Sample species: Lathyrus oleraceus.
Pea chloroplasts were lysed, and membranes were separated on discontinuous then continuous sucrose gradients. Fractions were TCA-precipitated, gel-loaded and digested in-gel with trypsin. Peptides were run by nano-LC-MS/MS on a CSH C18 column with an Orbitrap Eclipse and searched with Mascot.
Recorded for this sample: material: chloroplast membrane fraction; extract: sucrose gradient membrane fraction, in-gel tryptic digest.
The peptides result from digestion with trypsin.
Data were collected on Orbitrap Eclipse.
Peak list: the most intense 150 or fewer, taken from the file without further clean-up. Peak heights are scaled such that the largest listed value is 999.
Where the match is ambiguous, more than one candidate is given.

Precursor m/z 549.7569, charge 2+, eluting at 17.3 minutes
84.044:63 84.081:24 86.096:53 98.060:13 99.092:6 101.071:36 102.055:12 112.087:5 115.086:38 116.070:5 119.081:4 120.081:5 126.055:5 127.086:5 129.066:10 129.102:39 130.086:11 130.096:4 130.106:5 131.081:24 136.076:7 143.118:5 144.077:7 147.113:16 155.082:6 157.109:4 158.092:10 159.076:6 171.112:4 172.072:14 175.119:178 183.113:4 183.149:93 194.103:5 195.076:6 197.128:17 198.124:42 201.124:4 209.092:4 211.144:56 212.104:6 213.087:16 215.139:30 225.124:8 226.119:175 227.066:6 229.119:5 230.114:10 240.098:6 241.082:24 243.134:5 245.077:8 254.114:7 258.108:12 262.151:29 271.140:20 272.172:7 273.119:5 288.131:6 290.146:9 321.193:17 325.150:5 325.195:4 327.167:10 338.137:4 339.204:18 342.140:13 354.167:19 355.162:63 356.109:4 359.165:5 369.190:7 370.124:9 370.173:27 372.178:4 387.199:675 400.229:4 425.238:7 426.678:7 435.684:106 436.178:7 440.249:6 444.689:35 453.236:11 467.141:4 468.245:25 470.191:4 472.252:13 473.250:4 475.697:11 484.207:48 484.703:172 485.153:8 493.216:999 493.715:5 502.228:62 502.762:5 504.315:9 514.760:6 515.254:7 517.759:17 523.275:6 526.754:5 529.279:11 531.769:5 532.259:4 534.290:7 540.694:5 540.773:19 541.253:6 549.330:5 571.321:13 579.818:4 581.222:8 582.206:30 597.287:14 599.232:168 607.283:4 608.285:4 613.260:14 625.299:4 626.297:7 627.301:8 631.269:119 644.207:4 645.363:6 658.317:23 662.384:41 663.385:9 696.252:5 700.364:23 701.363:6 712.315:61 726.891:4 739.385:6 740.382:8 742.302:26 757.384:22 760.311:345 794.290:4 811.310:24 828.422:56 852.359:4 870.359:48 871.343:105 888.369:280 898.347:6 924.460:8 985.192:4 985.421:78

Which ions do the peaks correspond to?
[(84.044, "E-H2O immonium"), (86.096, "L/I immonium"), (101.071, "Q immonium"), (102.055, "E immonium"), (112.087, "R-NH3 immonium"), (157.109, "y1-H2O+"), (158.092, "y1-NH3+"), (175.119, "y1+"), (183.149, "a2+"), (198.124, "int(PQ-CO)"), (211.144, "b2+"), (213.087, "int(DP)"), (226.119, "int(PQ)"), (227.066, "int(ED-H2O)"), (230.114, "int(QE-CO)"), (240.098, "int(QE-H2O)"), (245.077, "int(ED)"), (258.108, "int(QE)"), (273.119, "y2-NH3+"), (290.146, "y2+"), (321.193, "b3-H2O+"), (339.204, "b3+"), (355.162, "int(PQE)"), (369.190, "y3-H2O+"), (370.173, "y3-NH3+"), (387.199, "y3+"), (435.684, "y7-H2O++"), (436.178, "y7-NH3++"), (440.249, "a4+"), (444.689, "y7++"), (468.245, "b4+"), (484.207, "int(PQEE)"), (484.703, "y8-NH3++"), (493.216, "y8++"), (493.715, "y8++ M+1"), (502.228, "y4+"), (597.287, "b5+"), (599.232, "int(PQEED)"), (613.260, "y5-H2O+"), (631.269, "y5+"), (712.315, "b6+"), (742.302, "y6-H2O+"), (760.311, "y6+"), (870.359, "y7-H2O+"), (871.343, "y7-NH3+"), (888.369, "y7+"), (985.421, "y8+")]

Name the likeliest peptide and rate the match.
1) LPQEEDPDR 99%

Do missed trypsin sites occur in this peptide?
No.

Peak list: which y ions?
y1, y2, y3, y4, y5, y6, y7 and y8.